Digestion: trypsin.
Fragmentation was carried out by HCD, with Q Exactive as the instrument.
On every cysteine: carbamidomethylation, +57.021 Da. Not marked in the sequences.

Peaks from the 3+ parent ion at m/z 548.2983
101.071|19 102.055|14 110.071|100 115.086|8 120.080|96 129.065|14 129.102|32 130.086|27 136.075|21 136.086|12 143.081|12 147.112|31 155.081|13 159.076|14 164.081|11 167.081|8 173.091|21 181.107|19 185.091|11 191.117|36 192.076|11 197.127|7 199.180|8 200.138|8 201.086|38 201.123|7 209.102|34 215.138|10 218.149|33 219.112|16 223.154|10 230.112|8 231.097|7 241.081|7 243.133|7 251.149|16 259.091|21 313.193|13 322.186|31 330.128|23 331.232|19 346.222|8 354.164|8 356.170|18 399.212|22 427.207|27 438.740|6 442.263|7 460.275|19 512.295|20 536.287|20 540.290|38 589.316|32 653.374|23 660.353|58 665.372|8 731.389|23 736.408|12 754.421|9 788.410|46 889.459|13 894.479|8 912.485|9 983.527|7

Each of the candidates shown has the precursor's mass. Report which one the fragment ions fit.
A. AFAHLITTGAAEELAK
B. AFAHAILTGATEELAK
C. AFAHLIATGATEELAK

Selected: A, AFAHLITTGAAEELAK.

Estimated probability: 99%
Explained peaks: 110.071 is immonium H, 120.080 is immonium F, 660.353 is y6, 788.410 is y8, 540.290 is b5, 201.086 is internal AE, 191.117 is a2, 209.102 is internal AH, 218.149 is y2, 589.316 is y5, 129.102 is y1-H2O, 147.112 is y1, 322.186 is internal AHL, 427.207 is b4, 130.086 is y1-NH3, 330.128 is internal AEE, 653.374 is b6, 731.389 is y7, 399.212 is a4, 173.091 is internal AE-CO, 259.091 is internal EE, 512.295 is a5, 101.071 is internal GA-CO, 460.275 is y4, 331.232 is y3, 181.107 is internal AH-CO, 356.170 is internal FAH, 251.149 is internal HL, 219.112 is b2, 102.055 is immonium E, 159.076 is internal TG, 129.065 is internal GA, 889.459 is y9, 736.408 is b7-H2O, 143.081 is internal AA, 215.138 is internal IT, 223.154 is internal HL-CO, 754.421 is b7, 912.485 is b9, 115.086 is internal AA-CO, 200.138 is y2-H2O, 230.112 is internal TGA, 894.479 is b9-H2O, 983.527 is b10, 241.081 is internal EE-H2O, 197.127 is internal IT-H2O, 231.097 is internal EE-CO, 442.263 is y4-H2O, 243.133 is internal EL, 201.123 is y2-NH3